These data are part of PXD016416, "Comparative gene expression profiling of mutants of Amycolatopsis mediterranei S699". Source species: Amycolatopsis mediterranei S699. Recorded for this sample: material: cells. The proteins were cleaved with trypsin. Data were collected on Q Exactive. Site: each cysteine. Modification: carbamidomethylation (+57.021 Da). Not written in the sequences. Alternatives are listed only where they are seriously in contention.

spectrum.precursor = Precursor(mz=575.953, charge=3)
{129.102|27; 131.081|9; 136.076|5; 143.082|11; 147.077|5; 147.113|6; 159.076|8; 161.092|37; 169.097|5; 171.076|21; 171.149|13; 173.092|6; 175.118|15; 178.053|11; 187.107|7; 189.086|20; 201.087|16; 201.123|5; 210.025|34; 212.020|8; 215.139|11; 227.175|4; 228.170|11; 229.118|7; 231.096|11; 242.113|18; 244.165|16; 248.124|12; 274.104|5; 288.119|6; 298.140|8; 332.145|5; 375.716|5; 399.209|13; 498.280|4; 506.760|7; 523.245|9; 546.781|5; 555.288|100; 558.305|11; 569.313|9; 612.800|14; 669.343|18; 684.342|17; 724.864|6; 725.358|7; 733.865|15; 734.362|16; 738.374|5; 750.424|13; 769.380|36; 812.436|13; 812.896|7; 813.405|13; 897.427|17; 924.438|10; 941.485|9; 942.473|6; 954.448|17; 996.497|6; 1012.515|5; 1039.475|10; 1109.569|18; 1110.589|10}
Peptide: TSAELDPAEKDAVSHR, probability 99%
Calculated monoisotopic mass: 1724.8329 Da
Matched intensity: 62%
Backbone bonds with an ion: 14 of 15
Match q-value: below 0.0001
Taxon: Amycolatopsis mediterranei
Observed mass: 1724.837 Da
Order not shown by the fragments: S14-H15
What each peak is:
{129.102|27 unknown; 131.081|9 int. SA-CO; 136.076|5 unknown; 143.082|11 unknown; 147.077|5 unknown; 147.113|6 unknown; 159.076|8 int. SA; 161.092|37 a2; 169.097|5 int. PA; 171.076|21 b2-H2O; 171.149|13 unknown; 173.092|6 int. AE-CO; 175.118|15 y1; 178.053|11 unknown; 187.107|7 int. VS; 189.086|20 b2; 201.087|16 int. AE; 201.123|5 int. LD-CO; 210.025|34 unknown; 212.020|8 unknown; 215.139|11 unknown; 227.175|4 unknown; 228.170|11 unknown; 229.118|7 int. LD; 231.096|11 unknown; 242.113|18 b3-H2O; 244.165|16 unknown; 248.124|12 unknown; 274.104|5 unknown; 288.119|6 int. SAE; 298.140|8 int. PAE; 332.145|5 unknown; 375.716|5 unknown; 399.209|13 y3; 498.280|4 y4; 506.760|7 y9^2; 523.245|9 unknown; 546.781|5 y10-NH3^2; 555.288|100 y10^2; 558.305|11 unknown; 569.313|9 y5; 612.800|14 y11^2; 669.343|18 y12^2; 684.342|17 y6; 724.864|6 y13-H2O^2; 725.358|7 y13-NH3^2; 733.865|15 y13^2; 734.362|16 y13^2 isotope; 738.374|5 unknown; 750.424|13 unknown; 769.380|36 y14^2; 812.436|13 y7; 812.896|7 y15^2; 813.405|13 y15^2 isotope; 897.427|17 unknown; 924.438|10 unknown; 941.485|9 y8; 942.473|6 unknown; 954.448|17 unknown; 996.497|6 unknown; 1012.515|5 y9; 1039.475|10 unknown; 1109.569|18 y10; 1110.589|10 unknown}